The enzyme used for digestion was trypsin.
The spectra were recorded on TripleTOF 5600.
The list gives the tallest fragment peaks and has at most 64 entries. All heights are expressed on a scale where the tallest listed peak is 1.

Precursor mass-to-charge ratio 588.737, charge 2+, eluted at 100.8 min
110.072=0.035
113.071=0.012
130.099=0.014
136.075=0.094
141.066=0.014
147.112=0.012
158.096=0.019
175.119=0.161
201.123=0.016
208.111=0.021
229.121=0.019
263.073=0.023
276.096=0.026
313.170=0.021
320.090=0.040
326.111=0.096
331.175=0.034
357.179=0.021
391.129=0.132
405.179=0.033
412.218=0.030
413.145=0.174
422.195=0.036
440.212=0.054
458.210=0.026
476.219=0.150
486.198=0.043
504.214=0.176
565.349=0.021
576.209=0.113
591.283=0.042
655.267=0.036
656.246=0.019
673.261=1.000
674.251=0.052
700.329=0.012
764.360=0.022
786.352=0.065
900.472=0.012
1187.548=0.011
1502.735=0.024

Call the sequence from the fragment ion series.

At charge 2+, a precursor m/z of 588.737 gives a neutral mass of 1175.459 Da.

y ladder, starting at 19.018 for water plus a proton, read from the C-terminus:
y1 175.119: +156.101 = R
y2 326.111: +150.992 = C(+47.98)
y3 413.145: +87.034 = S
y4 576.209: +163.064 = Y
y5 673.261: +97.052 = P
y6 786.352: +113.091 = L/I
End of the y ladder to MH+: 390.11 = a stretch of undetermined residues

b ladder, read from the N-terminal end, beginning with a proton (1.007):
b? 276.096: +275.089 = tentatively M(+15.99) + Q, order unknown
b? 391.129: +115.033 = D
b? 504.214: +113.085 = L/I

Putting the steps together: [gap 275.089]DLPYSC(triox)R. This is not a full sequence. I and L are not distinguished.

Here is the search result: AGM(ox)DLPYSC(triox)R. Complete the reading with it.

275.089: AGM(ox), 275.094 by calculation
Peptide mass: 1175.459 Da (calculated).

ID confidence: very likely, 90%
Annotated peaks: y1+ at 175.119 | y2+ at 326.111 | y3+ at 413.145 | y4+ at 576.209 | y5+ at 673.261 | y6+ at 786.352 | b3+ at 276.096 | b4+ at 391.129 | b5+ at 504.214 | b5-CH4SO+ at 440.212 | b5-H2O+ at 486.198 | b7-CH4SO+ at 700.329 | a5+ at 476.219 | int GM(ox)D at 320.090 | imm Y at 136.075